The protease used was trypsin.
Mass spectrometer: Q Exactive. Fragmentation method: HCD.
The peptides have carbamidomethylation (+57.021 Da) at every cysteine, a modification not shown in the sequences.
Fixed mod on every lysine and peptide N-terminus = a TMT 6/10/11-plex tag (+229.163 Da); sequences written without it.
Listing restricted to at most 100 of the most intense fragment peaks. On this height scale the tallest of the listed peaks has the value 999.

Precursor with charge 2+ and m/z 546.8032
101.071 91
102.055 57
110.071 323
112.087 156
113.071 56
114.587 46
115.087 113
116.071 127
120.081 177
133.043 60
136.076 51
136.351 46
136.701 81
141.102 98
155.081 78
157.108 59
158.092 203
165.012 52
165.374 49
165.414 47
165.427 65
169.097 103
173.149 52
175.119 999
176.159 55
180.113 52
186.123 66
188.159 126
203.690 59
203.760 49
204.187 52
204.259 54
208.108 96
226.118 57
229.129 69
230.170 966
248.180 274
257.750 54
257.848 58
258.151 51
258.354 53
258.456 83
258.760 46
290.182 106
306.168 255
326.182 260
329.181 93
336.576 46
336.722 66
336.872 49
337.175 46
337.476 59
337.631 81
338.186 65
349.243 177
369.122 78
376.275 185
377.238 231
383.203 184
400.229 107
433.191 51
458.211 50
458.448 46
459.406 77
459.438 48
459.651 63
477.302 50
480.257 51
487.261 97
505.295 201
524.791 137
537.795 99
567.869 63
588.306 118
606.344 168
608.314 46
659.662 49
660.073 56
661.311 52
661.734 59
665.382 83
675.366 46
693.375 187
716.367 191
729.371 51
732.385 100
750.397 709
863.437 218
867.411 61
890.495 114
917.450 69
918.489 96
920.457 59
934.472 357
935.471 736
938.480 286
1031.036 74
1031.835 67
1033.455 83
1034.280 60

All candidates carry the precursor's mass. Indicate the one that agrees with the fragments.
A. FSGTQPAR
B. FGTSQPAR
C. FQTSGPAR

C = FQTSGPAR. Looking at matched b and y ions, we get 5 for A, 5 for B and 11 for C.

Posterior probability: 0.99
Matched peaks: 101.071 imm(Q), 112.087 imm(R-17), 120.081 imm(F), 157.108 y1-18, 158.092 y1-17, 175.119 y1, 226.118 internal GPA, 229.129 y2-17, 230.170 intact tag, 326.182 y3-17, 349.243 a1, 377.238 b1, 383.203 y4-17, 400.229 y4, 477.302 a2, 487.261 y5, 505.295 b2, 537.795 p-18^2, 588.306 y6, 606.344 b3, 665.382 a4, 675.366 b4-18, 693.375 b4, 716.367 y7, 732.385 b5-18, 750.397 b5, 890.495 a7, 918.489 b7